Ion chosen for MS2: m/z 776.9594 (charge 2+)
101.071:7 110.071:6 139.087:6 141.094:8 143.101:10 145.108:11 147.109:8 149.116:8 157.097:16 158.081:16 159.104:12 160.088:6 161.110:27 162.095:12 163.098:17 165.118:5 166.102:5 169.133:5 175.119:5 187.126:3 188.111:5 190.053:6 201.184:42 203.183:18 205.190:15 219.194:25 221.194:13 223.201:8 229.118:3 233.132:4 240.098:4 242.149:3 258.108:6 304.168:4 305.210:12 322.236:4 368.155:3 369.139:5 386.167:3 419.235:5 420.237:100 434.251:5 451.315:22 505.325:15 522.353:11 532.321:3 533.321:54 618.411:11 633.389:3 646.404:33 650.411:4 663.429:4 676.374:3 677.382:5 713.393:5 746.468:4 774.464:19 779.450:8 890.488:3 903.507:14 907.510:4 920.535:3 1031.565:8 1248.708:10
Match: [iTRAQ8plex]-DLIQEQAK[iTRAQ8plex] [0.99]
Modified residues: an iTRAQ 8-plex tag on the N-terminus and an iTRAQ 8-plex tag on K8
Calculated mass: 1551.9082 Da
Precursor mass error: -2.5 ppm
Matched intensity: 48%
Source protein: UDP-glucose 6-dehydrogenase (PTTT1_LOCUS43523, A0A8J9SGH1)
Protein's organism: Phaeodactylum tricornutum
Measured neutral mass: 1551.904 Da
Peak labels: immonium Q = 101.07, int(QE-H2O) = 240.10, int(IQ) = 242.15, int(QE) = 258.11, tag ion = 305.21, int(QEQ-H2O) = 368.16, int(QEQ) = 386.17, b(1) = 420.24, y(1) = 451.32, a(2) = 505.33, y(2) = 522.35, b(2) = 533.32, a(3) = 618.41, y(3)-NH3 = 633.39, b(3) = 646.40, y(3) = 650.41, a(4) = 746.47, b(4) = 774.46, y(4) = 779.45, y(5)-NH3 = 890.49, b(5) = 903.51, y(5) = 907.51, b(6) = 1031.57

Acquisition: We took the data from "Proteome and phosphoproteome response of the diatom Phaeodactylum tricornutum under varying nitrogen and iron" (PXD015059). The analysed material came from Phaeodactylum tricornutum. Sample details: material: cells. Digestion enzyme: trypsin. MS used: LTQ Orbitrap Velos.